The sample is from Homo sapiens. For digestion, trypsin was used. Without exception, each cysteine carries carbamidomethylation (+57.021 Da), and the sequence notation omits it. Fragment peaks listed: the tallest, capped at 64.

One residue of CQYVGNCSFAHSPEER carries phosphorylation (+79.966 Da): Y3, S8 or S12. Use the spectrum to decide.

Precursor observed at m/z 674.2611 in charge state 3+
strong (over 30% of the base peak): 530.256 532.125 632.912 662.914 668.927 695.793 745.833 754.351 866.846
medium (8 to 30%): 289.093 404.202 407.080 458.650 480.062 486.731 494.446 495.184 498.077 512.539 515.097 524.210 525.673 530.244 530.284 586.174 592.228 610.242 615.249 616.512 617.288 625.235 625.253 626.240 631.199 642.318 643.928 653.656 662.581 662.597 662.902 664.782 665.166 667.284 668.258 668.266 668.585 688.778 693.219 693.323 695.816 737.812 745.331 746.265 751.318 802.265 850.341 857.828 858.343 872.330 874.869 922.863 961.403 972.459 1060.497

It is Y3, and not S8, that fits b3 at 532.125, b4 at 631.199 and y12^2 at 695.793. Evidence: b3 at 532.125, y12^2 at 695.793 and y6 at 754.351. Fits Y3. Does not fit S12. The modified site is Y3, giving CQY[Phospho]VGNCSFAHSPEER.

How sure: confident
Peak labels:
* 289.093 = b2
* 486.731 = y8^2
* 515.097 = b3-NH3
* 530.244 = y9^2
* 530.256 = y4
* 532.125 = b3
* 617.288 = y5
* 631.199 = b4
* 667.284 = y11^2
* 668.258 = p-H2O^3
* 668.585 = p-NH3^3
* 695.793 = y12^2
* 745.331 = y13^2
* 746.265 = b12^2
* 754.351 = y6
* 802.265 = b6
* 857.828 = y14-H2O^2
* 858.343 = y14-NH3^2
* 866.846 = y14^2
* 972.459 = y8